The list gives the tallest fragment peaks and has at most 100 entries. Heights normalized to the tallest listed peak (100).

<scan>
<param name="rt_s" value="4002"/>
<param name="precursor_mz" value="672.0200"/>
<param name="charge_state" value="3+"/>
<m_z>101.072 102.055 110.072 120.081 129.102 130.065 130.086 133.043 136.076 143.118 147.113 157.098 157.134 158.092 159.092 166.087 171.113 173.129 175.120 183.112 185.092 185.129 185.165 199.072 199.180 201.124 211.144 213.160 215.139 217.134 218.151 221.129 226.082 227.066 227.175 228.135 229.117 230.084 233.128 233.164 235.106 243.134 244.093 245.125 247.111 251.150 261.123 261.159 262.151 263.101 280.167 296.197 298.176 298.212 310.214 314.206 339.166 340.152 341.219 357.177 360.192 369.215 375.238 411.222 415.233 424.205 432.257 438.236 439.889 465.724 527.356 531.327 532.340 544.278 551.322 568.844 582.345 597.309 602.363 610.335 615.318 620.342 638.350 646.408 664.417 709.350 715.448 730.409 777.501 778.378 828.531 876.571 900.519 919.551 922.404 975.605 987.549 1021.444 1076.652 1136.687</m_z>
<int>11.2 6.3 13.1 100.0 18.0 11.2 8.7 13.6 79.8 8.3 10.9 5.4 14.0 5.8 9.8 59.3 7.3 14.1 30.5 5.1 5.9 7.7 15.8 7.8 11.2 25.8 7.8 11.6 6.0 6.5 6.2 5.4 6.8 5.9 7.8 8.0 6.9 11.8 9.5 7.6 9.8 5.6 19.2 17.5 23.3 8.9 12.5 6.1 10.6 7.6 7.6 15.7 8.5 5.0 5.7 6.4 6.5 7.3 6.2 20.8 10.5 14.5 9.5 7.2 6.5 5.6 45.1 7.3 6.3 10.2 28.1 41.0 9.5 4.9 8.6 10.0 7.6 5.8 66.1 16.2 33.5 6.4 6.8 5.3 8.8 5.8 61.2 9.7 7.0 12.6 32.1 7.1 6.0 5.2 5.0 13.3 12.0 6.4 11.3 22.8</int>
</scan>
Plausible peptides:
  VM(ox)PSLAYC(cam)TFLLAVGLSR 99%
PTMs: oxidation on M2 and carbamidomethylation on C8 | Intensity explained: 60% | Backbone bonds with an ion: 14 of 17 | Organism: Homo sapiens | Order taken from the database: V1-M2, P3-L5
Fragment matches: 120.081 -> Imm-F, 129.102 -> internal VG-28, 133.043 -> Imm-C(cam), 136.076 -> Imm-Y, 143.118 -> internal AV-28, 157.098 -> internal VG, 157.134 -> internal LA-28, 158.092 -> y1-17, 171.113 -> internal AV, 173.129 -> internal SL-28, 175.120 -> y1, 183.112 -> b2-64, 185.092 -> internal PS, 185.129 -> internal LA, 199.180 -> internal LL-28, 201.124 -> internal SL, 227.175 -> internal LL, 228.135 -> internal AVG, 233.164 -> internal FL-28, 235.106 -> internal AY, 245.125 -> y2-17, 247.111 -> b2, 261.159 -> internal FL, 262.151 -> y2, 280.167 -> b3-64, 298.176 -> internal PSL, 298.212 -> internal LLA, 341.219 -> internal LAVG, 369.215 -> internal PSLA, 375.238 -> y3, 415.233 -> y4-17, 432.257 -> y4, 531.327 -> y5, 544.278 -> b5, 551.322 -> b6-64, 597.309 -> b6-18, 602.363 -> y6, 610.335 -> y11-17^2, 615.318 -> b6, 715.448 -> y7, 778.378 -> b7, 828.531 -> y8, 975.605 -> y9, 1021.444 -> b9-18, 1076.652 -> y10

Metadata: The sample was sourced from Homo sapiens. The sample: material: ejaculated spermatozoa. Protease used: trypsin. How were the ions fragmented? By HCD.